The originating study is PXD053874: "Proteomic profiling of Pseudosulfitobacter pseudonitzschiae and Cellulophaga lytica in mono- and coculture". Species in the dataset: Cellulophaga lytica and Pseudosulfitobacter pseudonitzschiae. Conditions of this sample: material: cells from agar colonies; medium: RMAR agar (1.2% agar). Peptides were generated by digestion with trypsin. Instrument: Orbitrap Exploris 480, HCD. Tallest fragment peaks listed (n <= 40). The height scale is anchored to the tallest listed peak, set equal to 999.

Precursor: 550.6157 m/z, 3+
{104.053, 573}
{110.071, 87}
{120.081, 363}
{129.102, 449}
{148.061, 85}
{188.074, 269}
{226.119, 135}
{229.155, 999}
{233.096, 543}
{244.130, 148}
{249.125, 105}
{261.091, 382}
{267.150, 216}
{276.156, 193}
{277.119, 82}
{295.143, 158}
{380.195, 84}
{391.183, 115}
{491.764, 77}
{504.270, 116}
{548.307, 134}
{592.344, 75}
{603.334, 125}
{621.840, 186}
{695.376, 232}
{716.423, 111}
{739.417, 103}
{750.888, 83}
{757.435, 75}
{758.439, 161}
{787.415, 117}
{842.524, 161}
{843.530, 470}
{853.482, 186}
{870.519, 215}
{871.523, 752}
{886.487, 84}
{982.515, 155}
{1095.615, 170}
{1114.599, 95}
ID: MEFFIEHLVLDKE (confidence 99%)
Chemical formula: C77H116N16O22S
Calculated monoisotopic mass: 1648.8171 Da
Protein: Dipeptidyl-peptidase IV (Celly_3275, F0RF75)
Peptide ends: one end was not made by the enzyme
Labelled peaks: 104.05 immonium M, 110.07 immonium H, 120.08 immonium F, 148.06 y1, 233.10 a2, 244.13 internal DK, 249.13 internal EF-CO, 261.09 b2, 267.15 internal FF-CO, 276.16 y2, 277.12 internal EF, 295.14 internal FF, 380.20 internal IEH, 391.18 y3, 491.76 y8++, 504.27 y4, 548.31 y9++, 603.33 y5, 621.84 y10++, 695.38 y11++, 716.42 y6, 750.89 y12-H2O++, 853.48 y7, 982.52 y8, 1095.62 y9